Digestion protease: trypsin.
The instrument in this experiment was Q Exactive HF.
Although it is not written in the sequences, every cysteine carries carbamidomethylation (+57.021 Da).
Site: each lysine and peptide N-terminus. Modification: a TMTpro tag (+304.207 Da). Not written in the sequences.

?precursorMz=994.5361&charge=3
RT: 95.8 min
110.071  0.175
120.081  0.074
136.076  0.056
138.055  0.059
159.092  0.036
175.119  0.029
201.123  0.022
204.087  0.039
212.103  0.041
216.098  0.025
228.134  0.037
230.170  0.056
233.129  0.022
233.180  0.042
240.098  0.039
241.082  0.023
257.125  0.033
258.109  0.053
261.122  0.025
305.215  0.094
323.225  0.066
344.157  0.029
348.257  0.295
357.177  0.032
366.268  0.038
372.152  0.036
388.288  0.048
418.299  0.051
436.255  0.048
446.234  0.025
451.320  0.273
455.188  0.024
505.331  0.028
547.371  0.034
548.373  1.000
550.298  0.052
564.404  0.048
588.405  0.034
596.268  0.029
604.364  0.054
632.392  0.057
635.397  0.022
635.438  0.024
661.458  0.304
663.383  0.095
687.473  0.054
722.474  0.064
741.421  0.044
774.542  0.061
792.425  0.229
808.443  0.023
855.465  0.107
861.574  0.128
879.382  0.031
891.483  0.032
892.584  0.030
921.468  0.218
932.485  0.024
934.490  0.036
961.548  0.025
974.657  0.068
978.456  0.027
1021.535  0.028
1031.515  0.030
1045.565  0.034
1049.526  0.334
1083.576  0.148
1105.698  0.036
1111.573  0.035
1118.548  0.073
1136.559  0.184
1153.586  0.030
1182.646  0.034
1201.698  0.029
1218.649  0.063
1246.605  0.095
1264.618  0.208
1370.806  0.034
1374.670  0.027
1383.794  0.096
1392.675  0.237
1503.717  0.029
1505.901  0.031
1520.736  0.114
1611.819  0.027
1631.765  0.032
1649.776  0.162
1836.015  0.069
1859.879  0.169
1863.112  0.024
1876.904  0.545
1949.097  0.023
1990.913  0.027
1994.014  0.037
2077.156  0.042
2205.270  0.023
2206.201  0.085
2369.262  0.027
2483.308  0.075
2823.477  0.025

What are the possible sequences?
  MNLEEQSQQQENLMLSILPK (confidence 0.99)

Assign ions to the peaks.
- 201.123: int. LS
- 216.098: int. QS
- 228.134: int. NL
- 240.098: int. EQ-18
- 257.125: int. QQ
- 258.109: int. EQ
- 305.215: whole tag
- 344.157: int. QSQ
- 357.177: int. NLE
- 372.152: int. QEN
- 436.255: b1
- 451.320: y1
- 548.373: y2
- 550.298: b2
- 661.458: y3
- 663.383: b3
- 774.542: y4
- 792.425: b4
- 861.574: y5
- 921.468: b5
- 974.657: y6
- 1021.535: a6
- 1031.515: b6-18
- 1049.526: b6
- 1105.698: y7
- 1118.548: b7-18
- 1136.559: b7
- 1246.605: b8-18
- 1264.618: b8
- 1374.670: b9-18
- 1392.675: b9
- 1503.717: b10-17
- 1520.736: b10
- 1631.765: b11-18
- 1649.776: b11
- 1859.879: b13-17
- 1876.904: b13
- 1990.913: b14-17